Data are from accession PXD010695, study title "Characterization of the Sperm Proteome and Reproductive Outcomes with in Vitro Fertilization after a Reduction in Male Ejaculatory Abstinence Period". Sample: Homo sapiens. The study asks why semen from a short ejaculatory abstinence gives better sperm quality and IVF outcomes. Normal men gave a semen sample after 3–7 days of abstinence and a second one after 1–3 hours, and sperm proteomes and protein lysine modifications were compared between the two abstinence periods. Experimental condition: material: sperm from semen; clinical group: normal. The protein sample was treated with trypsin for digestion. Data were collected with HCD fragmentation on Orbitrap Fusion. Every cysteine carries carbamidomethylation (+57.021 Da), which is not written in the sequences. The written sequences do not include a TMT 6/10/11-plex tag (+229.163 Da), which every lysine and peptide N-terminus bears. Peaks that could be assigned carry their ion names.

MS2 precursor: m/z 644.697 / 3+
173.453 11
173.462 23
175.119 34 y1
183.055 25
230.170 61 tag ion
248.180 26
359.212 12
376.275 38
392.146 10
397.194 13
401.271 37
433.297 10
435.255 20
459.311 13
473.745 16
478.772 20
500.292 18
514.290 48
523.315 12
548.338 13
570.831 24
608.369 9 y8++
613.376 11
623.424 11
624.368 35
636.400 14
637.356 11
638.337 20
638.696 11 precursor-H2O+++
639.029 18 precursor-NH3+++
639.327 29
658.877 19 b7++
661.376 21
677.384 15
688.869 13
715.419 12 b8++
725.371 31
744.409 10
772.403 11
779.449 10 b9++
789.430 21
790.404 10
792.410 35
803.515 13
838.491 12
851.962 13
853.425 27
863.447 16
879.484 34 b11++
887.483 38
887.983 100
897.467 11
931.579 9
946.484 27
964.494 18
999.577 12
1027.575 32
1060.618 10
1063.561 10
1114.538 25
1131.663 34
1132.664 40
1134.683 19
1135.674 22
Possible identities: {"TQEELKELQAER": "very likely"}
Modified residues: only the fixed ones
Elemental formula: C77[13C]8H144N20[15N]2O28
Explained intensity: 15%
Backbone bonds with an ion: 5 of 11
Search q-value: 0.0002
Neutral mass: 1931.069 Da
Residues whose order the peaks leave open: T1-E4, L5-E7, A10-E11